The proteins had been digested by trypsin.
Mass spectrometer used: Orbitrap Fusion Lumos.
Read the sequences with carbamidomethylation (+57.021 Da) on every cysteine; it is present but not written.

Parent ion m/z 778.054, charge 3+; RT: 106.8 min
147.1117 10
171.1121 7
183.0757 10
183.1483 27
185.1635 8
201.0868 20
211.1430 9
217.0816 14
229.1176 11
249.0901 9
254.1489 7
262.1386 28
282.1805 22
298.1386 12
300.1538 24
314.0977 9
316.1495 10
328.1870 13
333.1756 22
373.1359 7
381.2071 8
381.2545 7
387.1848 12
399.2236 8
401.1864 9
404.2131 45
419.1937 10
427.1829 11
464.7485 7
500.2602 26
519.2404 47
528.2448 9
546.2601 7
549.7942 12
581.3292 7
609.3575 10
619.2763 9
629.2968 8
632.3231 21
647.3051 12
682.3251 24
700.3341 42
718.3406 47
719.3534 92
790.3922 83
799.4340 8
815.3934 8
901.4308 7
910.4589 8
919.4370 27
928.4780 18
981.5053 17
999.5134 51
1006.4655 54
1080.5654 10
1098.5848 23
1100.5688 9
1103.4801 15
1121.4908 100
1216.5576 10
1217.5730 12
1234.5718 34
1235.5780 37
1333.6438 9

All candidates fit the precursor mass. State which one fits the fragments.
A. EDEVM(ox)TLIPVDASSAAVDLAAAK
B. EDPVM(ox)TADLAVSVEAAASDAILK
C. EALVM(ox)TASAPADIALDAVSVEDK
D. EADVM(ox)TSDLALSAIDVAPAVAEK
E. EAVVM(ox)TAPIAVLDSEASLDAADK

E, i.e. EAVVM(ox)TAPIAVLDSEASLDAADK.

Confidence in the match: 99%
Annotation: 1121.4908: y11+; 719.3534: y7+; 790.3922: y8+; 1006.4655: y10+; 999.5134: b10+; 519.2404: y5+; 718.3406: b7+; 404.2131: y4+; 700.3341: b7-H2O+; 1235.5780: y12+ 13C; 1234.5718: y12+; 262.1386: y2+; 919.4370: y9+; 183.1483: internal PI-CO; 300.1538: b3+; 1098.5848: b11+; 333.1756: y3+; 282.1805: internal API; 632.3231: y6+; 201.0868: b2+; 928.4780: b9+; 981.5053: b10-H2O+; 1103.4801: y11-H2O+; 217.0816: internal SE; 328.1870: internal VLD; 647.3051: b6+; 387.1848: y4-NH3+; 229.1176: internal LD; 316.1495: y3-NH3+; 419.1937: internal VM(ox)TA; 1080.5654: b11-H2O+; 183.0757: b2-H2O+; 147.1117: y1+; 609.3575: internal PIAVLD; 1216.5576: y12-H2O+; 211.1430: internal PI; 249.0901: internal M(ox)T; 528.2448: b5-H2O+; 1333.6438: y13+; 910.4589: b9-H2O+; 815.3934: b8+; 399.2236: b4+; 629.2968: b6-H2O+; 373.1359: internal DAAD; 901.4308: y9-H2O+; 171.1121: internal AV; 546.2601: b5+